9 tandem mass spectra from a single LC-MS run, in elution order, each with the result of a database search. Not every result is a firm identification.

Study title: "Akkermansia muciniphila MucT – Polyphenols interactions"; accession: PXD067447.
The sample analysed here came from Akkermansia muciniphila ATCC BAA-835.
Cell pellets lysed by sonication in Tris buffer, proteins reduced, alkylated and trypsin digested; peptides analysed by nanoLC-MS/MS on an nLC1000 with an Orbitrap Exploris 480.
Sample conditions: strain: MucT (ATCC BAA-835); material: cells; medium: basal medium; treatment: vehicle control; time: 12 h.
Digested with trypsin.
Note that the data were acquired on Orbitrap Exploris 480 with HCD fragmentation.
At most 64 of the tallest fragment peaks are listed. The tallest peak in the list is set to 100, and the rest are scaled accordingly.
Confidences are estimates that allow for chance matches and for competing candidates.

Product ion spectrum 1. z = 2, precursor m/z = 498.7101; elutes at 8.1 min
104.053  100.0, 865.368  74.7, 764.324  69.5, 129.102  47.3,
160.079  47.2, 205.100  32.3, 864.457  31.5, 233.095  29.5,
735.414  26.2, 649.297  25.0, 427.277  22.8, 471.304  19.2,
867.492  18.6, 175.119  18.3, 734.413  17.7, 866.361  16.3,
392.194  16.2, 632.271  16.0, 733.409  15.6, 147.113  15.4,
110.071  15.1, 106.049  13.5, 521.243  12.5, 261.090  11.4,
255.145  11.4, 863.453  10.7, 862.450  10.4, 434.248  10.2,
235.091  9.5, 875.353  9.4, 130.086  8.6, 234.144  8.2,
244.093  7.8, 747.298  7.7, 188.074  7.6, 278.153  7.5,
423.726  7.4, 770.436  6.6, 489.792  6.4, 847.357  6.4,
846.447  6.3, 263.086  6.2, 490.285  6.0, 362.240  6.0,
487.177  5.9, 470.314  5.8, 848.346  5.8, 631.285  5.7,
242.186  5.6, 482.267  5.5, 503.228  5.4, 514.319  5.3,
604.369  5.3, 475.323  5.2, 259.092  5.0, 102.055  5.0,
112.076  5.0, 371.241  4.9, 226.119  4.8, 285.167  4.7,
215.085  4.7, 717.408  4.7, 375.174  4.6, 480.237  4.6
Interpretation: MTDQENMK
Chance of being right: 99%
Lower-ranked matches: none found
Fragment matches: 102.055 -> E immonium, 104.053 -> M immonium, 129.102 -> y1-H2O+, 130.086 -> y1-NH3+, 147.113 -> y1+, 205.100 -> a2+, 215.085 -> b2-H2O+, 233.095 -> b2+, 244.093 -> internal-DQ, 278.153 -> y2+, 392.194 -> y3+, 487.177 -> internal-DQEN, 503.228 -> y4-H2O+, 521.243 -> y4+, 631.285 -> y5-H2O+, 632.271 -> y5-NH3+, 649.297 -> y5+, 747.298 -> y6-NH3+, 764.324 -> y6+, 847.357 -> y7-H2O+, 848.346 -> y7-NH3+, 865.368 -> y7+
Further peaks fit a co-eluting peptide: MEEELKSK [z=2] - 234.144 -> y2+, 261.090 -> b2+, 362.240 -> y3+, 475.323 -> y4+, 604.369 -> y5+, 733.409 -> y6+, 862.450 -> y7+

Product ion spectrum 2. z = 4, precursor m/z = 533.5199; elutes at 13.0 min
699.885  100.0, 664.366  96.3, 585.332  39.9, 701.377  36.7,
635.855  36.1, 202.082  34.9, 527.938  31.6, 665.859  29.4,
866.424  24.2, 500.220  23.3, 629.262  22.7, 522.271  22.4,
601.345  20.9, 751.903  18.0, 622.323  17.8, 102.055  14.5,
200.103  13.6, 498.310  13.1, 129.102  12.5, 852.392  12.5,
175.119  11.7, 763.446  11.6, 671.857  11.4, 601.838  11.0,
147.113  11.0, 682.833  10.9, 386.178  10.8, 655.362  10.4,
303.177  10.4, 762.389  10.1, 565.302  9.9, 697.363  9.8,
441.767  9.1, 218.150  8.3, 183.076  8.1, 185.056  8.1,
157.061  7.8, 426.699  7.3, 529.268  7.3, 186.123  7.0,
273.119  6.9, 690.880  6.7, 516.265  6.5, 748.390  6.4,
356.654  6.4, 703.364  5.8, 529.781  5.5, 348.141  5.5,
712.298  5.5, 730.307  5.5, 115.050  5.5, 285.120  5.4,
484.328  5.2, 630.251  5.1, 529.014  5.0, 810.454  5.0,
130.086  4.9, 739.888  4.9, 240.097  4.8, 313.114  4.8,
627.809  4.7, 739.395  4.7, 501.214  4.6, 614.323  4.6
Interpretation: RNDNETAEGTERKPSWIK
Chance of being right: 90%
Lower-ranked matches: none found
Fragment matches: 102.055 -> E immonium, 129.102 -> y1-H2O+, 130.086 -> y1-NH3+, 147.113 -> y1+, 356.654 -> b6-H2O++, 386.178 -> b3+, 500.220 -> b4+, 529.014 -> parent-H2O++++, 529.268 -> parent-H2O++++ M+1, 629.262 -> b5+, 665.859 -> y11++, 701.377 -> y12++, 712.298 -> b6-H2O+, 730.307 -> b6+, 751.903 -> y13++

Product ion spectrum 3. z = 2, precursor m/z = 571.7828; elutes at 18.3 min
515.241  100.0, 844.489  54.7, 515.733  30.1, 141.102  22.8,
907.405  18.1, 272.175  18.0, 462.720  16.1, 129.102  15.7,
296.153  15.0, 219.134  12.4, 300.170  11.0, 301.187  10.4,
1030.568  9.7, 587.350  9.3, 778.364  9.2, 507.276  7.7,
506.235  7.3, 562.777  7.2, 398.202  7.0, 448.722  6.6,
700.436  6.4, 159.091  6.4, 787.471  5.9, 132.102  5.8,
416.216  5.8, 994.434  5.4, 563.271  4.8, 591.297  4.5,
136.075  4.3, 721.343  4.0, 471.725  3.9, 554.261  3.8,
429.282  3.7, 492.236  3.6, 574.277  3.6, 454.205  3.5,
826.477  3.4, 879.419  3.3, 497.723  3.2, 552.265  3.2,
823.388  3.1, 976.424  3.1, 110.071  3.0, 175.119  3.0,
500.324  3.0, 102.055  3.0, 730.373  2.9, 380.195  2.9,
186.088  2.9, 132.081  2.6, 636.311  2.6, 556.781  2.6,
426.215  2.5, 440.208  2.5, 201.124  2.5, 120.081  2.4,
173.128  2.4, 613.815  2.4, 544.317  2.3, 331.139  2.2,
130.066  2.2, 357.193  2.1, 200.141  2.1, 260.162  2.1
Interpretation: YRRDFGESL
Chance of being right: 99%
Lower-ranked matches: none found
Fragment matches: 102.055 -> E immonium, 120.081 -> F immonium, 132.102 -> y1+, 136.075 -> Y immonium, 201.124 -> y2-H2O+, 219.134 -> y2+, 296.153 -> b4++, 398.202 -> b6++, 454.205 -> b7-NH3++, 462.720 -> b7++, 497.723 -> b8-NH3++, 506.235 -> b8++, 552.265 -> y5+, 562.777 -> parent-H2O++, 563.271 -> parent-NH3++, 574.277 -> b4-NH3+, 591.297 -> b4+, 721.343 -> b5-NH3+, 778.364 -> b6-NH3+, 823.388 -> y7+, 907.405 -> b7-NH3+, 994.434 -> b8-NH3+
Further peaks fit a co-eluting peptide: IWGSLSAKPGK [z=2] - 300.170 -> b2+, 301.187 -> y3+, 357.193 -> b3+, 429.282 -> y4+, 587.350 -> y6+, 700.436 -> y7+, 787.471 -> y8+, 844.489 -> y9+, 1030.568 -> y10+

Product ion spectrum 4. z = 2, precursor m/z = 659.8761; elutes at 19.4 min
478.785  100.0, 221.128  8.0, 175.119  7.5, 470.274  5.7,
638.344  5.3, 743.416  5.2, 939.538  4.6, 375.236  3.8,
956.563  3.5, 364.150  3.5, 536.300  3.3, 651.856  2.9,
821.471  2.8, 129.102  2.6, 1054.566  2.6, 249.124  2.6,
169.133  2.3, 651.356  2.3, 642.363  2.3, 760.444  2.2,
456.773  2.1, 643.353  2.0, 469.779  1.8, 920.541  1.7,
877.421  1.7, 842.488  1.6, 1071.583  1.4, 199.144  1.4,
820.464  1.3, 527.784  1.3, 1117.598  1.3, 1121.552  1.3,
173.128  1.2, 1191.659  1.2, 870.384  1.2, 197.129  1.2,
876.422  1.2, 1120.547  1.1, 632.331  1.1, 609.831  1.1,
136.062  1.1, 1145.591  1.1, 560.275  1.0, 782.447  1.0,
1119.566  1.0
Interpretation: KGDVVFALDKAR
Chance of being right: 60%
Lower-ranked matches: anything else (40%)
Fragment matches: 175.119 -> y1+, 651.356 -> parent-NH3++, 651.856 -> parent-NH3++ M+1, 820.464 -> y7+

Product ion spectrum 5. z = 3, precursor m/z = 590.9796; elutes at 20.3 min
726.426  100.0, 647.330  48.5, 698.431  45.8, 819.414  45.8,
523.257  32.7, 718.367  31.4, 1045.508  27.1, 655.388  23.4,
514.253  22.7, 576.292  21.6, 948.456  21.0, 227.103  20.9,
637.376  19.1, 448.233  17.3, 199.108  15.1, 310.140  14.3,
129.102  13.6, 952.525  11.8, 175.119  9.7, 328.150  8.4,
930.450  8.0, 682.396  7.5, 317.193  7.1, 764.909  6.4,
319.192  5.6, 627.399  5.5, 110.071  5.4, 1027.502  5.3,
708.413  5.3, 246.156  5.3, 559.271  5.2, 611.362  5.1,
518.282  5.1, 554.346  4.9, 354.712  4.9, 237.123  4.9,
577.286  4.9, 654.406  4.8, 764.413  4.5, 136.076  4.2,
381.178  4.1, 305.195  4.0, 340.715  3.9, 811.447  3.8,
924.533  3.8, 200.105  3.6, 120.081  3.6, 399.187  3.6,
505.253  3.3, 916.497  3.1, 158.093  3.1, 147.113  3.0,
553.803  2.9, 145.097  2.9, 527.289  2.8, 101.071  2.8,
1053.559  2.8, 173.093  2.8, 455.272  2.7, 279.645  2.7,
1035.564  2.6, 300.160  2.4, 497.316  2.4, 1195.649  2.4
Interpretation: VRGALGTAPETAAQMAAR
Chance of being right: 99%
Lower-ranked matches: none found
Fragment matches: 101.071 -> Q immonium, 120.081 -> b2-NH3++, 145.097 -> internal-TA-CO, 158.093 -> y1-NH3+, 173.093 -> internal-TA, 175.119 -> y1+, 199.108 -> internal-PE-CO, 200.105 -> internal-AQ, 227.103 -> internal-PE, 246.156 -> y2+, 310.140 -> internal-PET-H2O, 317.193 -> y3+, 319.192 -> b7-H2O++, 328.150 -> internal-PET, 354.712 -> b8-H2O++, 399.187 -> internal-TAPE, 448.233 -> y4+, 497.316 -> b5+, 514.253 -> y10-H2O++, 518.282 -> b11-H2O++, 523.257 -> y10++, 527.289 -> b11++, 553.803 -> b12-H2O++, 554.346 -> b6+, 559.271 -> y5-NH3+, 576.292 -> y5+, 637.376 -> b7-H2O+, 647.330 -> y6+, 655.388 -> b7+, 698.431 -> a8+, 708.413 -> b8-H2O+, 718.367 -> y7+, 726.426 -> b8+, 819.414 -> y8+, 930.450 -> y9-H2O+, 948.456 -> y9+, 952.525 -> b10+, 1027.502 -> y10-H2O+, 1035.564 -> b11-H2O+, 1045.508 -> y10+, 1053.559 -> b11+, 1195.649 -> b13+

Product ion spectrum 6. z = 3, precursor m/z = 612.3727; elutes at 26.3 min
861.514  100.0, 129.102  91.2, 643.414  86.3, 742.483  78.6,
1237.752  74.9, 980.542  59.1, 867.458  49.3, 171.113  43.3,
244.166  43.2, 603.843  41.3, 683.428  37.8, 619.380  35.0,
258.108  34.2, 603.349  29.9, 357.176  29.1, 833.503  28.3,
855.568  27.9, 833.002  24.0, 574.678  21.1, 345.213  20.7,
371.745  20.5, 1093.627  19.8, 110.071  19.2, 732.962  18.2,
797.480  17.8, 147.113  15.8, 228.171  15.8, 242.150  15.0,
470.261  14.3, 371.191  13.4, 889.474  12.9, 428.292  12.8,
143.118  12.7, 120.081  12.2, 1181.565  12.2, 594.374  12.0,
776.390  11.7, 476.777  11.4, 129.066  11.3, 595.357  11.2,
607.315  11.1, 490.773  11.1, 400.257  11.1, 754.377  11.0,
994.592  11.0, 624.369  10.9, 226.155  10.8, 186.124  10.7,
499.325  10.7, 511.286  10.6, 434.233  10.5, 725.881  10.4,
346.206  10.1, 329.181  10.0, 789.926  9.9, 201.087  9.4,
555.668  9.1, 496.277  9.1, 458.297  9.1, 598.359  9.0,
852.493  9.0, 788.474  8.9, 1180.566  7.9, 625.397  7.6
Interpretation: IGAEVKPGDILVGKITPK
Chance of being right: 99%
Lower-ranked matches: none found
Fragment matches: 129.066 -> internal-GA, 129.102 -> y1-H2O+, 143.118 -> a2+, 147.113 -> y1+, 171.113 -> b2+, 186.124 -> internal-GK, 201.087 -> internal-AE, 226.155 -> y2-H2O+, 228.171 -> internal-VK, 242.150 -> b3+, 244.166 -> y2+, 258.108 -> internal-GAE, 345.213 -> y3+, 357.176 -> internal-GAEV, 371.191 -> b4+, 371.745 -> y7++, 400.257 -> internal-GKIT, 428.292 -> y8++, 434.233 -> b9++, 458.297 -> y4+, 470.261 -> b5+, 490.773 -> b10++, 496.277 -> internal-PGDIL, 555.668 -> y16+++, 574.678 -> y17+++, 598.359 -> b6+, 619.380 -> y12++, 643.414 -> y6+, 683.428 -> y13++, 732.962 -> y14++, 742.483 -> y7+, 788.474 -> y15-H2O++, 797.480 -> y15++, 833.002 -> y16++, 833.503 -> y16++ M+1, 855.568 -> y8+, 861.514 -> y17++, 867.458 -> b9+, 980.542 -> b10+, 1093.627 -> b11+, 1237.752 -> y12+

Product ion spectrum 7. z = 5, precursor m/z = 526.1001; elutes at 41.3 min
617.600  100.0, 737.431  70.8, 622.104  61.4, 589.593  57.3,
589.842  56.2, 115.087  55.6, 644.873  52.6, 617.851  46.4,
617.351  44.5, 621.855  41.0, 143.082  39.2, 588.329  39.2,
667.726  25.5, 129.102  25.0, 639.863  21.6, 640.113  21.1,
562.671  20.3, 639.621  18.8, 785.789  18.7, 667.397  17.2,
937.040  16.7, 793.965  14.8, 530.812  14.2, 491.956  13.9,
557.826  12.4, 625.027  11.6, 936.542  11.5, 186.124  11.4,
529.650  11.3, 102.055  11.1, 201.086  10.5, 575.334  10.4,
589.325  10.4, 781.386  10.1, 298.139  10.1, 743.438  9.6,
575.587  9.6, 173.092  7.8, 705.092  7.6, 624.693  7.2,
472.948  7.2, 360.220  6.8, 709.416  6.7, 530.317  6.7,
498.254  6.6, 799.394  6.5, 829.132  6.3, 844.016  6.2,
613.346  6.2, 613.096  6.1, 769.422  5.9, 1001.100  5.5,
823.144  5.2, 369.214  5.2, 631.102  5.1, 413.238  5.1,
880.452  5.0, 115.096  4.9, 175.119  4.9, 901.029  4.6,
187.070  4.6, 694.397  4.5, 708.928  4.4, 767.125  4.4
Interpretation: AAEGANLKADVLGKLDVLEQFRLR
Chance of being right: 99%
Lower-ranked matches: none found
Fragment matches: 102.055 -> E immonium, 115.087 -> a2+, 143.082 -> b2+, 175.119 -> y1+, 360.220 -> y5++, 472.948 -> y11+++, 491.956 -> y12+++, 529.650 -> y13+++, 530.812 -> y8++, 562.671 -> y14+++, 588.329 -> y9++, 624.693 -> y16+++, 625.027 -> y16+++ M+1, 644.873 -> y10++, 667.397 -> y17+++, 667.726 -> y17+++ M+1, 705.092 -> y18+++, 708.928 -> y11++, 737.431 -> y12++, 785.789 -> y21+++, 793.965 -> y13++, 901.029 -> y15++, 936.542 -> y16++, 937.040 -> y16++ M+1

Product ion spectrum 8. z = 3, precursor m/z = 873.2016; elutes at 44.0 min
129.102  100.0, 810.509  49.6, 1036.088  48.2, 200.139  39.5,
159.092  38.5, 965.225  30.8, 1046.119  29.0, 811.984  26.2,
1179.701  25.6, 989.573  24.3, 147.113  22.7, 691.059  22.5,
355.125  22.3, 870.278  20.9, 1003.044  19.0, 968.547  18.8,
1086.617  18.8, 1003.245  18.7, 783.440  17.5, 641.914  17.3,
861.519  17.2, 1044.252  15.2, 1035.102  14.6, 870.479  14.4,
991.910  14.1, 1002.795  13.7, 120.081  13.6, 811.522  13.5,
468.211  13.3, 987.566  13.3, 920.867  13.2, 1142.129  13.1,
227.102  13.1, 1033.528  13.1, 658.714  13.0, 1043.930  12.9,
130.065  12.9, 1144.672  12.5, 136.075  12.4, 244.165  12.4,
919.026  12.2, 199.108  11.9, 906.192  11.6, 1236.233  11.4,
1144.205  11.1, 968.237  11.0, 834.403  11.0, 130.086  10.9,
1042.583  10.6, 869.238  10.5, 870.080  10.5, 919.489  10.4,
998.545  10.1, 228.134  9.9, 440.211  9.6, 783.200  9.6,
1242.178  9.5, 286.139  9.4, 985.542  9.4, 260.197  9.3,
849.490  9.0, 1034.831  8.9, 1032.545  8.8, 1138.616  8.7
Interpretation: TVLPSVRLEIIRVPGAFEIPVAIK
Chance of being right: 60%
Lower-ranked matches: anything else (40%)
Fragment matches: 120.081 -> F immonium, 129.102 -> y1-H2O+, 130.086 -> y1-NH3+, 147.113 -> y1+, 260.197 -> y2+, 989.573 -> b18++, 1046.119 -> b19++, 1179.701 -> b22++, 1236.233 -> b23++

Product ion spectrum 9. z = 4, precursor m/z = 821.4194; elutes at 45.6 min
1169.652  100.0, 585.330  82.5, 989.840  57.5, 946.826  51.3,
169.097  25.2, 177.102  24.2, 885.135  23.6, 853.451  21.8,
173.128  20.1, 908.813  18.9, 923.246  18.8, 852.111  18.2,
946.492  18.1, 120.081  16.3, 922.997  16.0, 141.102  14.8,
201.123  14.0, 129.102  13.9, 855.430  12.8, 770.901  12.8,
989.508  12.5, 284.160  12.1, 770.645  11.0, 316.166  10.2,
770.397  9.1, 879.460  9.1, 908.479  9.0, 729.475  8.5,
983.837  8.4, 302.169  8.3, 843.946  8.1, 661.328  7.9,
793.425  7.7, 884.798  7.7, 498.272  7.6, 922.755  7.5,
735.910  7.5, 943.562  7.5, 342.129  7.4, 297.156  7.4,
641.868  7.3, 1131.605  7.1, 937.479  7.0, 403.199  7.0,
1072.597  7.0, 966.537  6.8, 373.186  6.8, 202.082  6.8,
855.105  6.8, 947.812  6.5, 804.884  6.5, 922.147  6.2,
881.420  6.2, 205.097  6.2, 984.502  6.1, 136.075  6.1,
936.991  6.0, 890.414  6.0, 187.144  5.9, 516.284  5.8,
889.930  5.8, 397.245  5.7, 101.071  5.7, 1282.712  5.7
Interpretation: GFPAFSIYGKDVQDATDTSIPEDVAEKILR
Chance of being right: 90%
Lower-ranked matches: none found
Fragment matches: 101.071 -> Q immonium, 120.081 -> F immonium, 136.075 -> Y immonium, 177.102 -> a2+, 205.097 -> b2+, 284.160 -> internal-TSI-H2O, 302.169 -> internal-TSI, 316.166 -> internal-FPA, 342.129 -> internal-PED, 373.186 -> b4+, 403.199 -> internal-PAFS, 516.284 -> internal-PAFSI, 585.330 -> y10++, 641.868 -> y11++, 729.475 -> y6+, 735.910 -> y13++, 770.397 -> y28++++, 770.645 -> y28++++ M+1, 770.901 -> y28++++ M+2, 793.425 -> y14++, 843.946 -> y15++, 855.105 -> y23+++, 879.460 -> y16++, 936.991 -> y17++, 943.562 -> y8+, 1072.597 -> y9+, 1169.652 -> y10+, 1282.712 -> y11+